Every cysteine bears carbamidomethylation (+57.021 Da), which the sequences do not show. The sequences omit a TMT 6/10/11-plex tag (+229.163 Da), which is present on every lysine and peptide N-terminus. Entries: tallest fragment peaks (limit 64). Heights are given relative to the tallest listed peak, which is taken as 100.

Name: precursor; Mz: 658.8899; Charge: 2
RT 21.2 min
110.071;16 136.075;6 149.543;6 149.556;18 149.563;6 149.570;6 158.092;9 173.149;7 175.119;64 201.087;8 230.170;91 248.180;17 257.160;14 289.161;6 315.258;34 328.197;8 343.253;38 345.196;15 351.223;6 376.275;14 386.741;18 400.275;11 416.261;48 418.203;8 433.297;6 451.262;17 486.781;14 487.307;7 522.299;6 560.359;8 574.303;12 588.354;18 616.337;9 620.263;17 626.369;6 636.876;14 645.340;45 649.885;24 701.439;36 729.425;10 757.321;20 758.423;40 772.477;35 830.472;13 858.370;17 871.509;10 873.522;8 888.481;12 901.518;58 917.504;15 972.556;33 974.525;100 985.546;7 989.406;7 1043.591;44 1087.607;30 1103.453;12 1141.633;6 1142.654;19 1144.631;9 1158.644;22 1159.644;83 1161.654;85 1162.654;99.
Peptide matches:
1. IGSTLAEAAVR, probability 0.99
Modifications: only the fixed ones; Formula: C54[13C]4H102N15[15N]O18; Theoretical neutral mass: 1315.7663 Da; Matched intensity: 51%; Protein match: Putative heat shock protein (CTHT_0008010, G0RZX9); Location: 529-539; Organism: Chaetomium thermophilum; Residues the ladder does not order: none
Assignments: y1-NH3 (158.092) | y1 (175.119) | int. AE (201.087) | intact tag (230.170) | y2-NH3 (257.160) | a1 (315.258) | y3-NH3 (328.197) | b1 (343.253) | b2 (400.275) | y4 (416.261) | b3 (487.307) | a4 (560.359) | b4 (588.354) | y6 (616.337) | parent-H2O 2+ (649.885) | b5 (701.439) | y7 (729.425) | b6 (772.477) | y8 (830.472) | a7 (873.522) | b7 (901.518) | y9 (917.504) | b8 (972.556) | y10 (974.525) | b9 (1043.591) | b10 (1142.654)

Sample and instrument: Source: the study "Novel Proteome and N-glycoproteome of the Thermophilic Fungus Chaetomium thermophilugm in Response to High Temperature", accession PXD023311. The origin of the sample is Thermochaetoides thermophila. The sample: strain: CGMCC 3.17990; material: mycelium; medium: CCM medium; time: 3 days growth; temperature: 30, 50 and 55 °C mixed in one TMT set; fraction: 10. The enzyme used for digestion was trypsin. The instrument was Q Exactive Plus, and the fragmentation method was HCD.